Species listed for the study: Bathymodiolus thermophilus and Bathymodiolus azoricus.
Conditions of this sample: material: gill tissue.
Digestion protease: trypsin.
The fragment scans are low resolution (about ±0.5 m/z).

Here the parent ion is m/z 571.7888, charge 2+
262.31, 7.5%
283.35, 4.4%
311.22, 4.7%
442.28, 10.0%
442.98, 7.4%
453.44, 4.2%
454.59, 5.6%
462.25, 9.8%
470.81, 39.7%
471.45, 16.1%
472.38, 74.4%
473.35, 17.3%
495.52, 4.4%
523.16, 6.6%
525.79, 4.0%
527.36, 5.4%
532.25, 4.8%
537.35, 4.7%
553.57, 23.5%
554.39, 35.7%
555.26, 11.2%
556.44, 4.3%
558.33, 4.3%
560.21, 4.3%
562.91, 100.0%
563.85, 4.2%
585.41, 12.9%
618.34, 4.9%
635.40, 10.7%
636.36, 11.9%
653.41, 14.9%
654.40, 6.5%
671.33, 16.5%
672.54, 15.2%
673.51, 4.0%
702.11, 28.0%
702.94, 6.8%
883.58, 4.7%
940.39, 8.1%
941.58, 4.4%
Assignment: SDGPNSLPIDK (near certain, 99%)
PTMs: none
Calculated monoisotopic mass: 1141.5615 Da
Precursor error: +1.3 ppm
Matched intensity: 55%
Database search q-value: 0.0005
Measured neutral mass: 1141.563 Da
Interpreted peaks:
y2	262.31
y8^2+	442.28
y9^2+	470.81
y4	472.38
y4 isotope	473.35
b6	558.33
precursor-H2O^2+	562.91
y5	585.41
b7-H2O	653.41
b7	671.33
y8	883.58
y9	940.39
y9 isotope	941.58